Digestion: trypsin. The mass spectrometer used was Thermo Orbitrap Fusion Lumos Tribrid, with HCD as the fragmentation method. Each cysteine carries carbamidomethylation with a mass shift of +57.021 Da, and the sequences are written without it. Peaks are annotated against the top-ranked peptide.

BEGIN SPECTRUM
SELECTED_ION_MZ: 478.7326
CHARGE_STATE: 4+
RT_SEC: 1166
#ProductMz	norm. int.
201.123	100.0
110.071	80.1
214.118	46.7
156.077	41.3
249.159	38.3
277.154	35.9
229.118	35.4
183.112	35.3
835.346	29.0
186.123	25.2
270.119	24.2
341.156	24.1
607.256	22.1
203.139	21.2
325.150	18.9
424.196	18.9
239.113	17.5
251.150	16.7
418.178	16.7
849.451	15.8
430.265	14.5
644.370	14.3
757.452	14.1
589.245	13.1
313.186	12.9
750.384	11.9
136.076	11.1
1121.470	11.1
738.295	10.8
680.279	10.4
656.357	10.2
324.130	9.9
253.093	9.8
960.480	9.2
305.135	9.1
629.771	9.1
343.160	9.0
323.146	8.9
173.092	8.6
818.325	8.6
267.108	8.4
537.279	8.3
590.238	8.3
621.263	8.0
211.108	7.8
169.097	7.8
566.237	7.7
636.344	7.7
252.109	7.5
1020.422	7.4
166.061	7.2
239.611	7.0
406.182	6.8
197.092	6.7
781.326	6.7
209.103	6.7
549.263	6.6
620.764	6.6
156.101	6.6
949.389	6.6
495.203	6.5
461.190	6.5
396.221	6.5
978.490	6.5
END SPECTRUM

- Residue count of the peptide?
  Peptide length = 17 residues.

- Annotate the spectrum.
  y1 +H 156.08, y2 +N 270.12, y3 +A 341.16, y4++ +H 239.61, y5 +E 607.26, y6 +M 738.30, y7 +P 835.35, y7++ 418.18, y8 +N 949.39, y9 +A 1020.42, y10 +T 1121.47, y11++ +H 629.77, b2 +VE 229.12, b7++ 396.22, y2-H2O 252.11, y2-NH3 253.09, y3-H2O 323.15, y3-NH3 324.13, y4-NH3 461.19, y5-H2O 589.25, y7-NH3 818.33, y11-H2O++ 620.76, y11-NH3++ 621.26, b2-H2O 211.11, a2 201.12, int TA 173.09, int VN-CO 186.12, int HA 209.10, int VN 214.12, int HT 239.11, int IH 251.15, int EH 267.11, int VNV 313.19, int EVN-H2O 325.15, int EVN 343.16, int HTAN 424.20, int PMEH 495.20, int PMEHA 566.24, int PMEHAN 680.28, immonium H 110.07

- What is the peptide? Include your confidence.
  VEVNVIHTANPMEHANH
Est. probability: 99%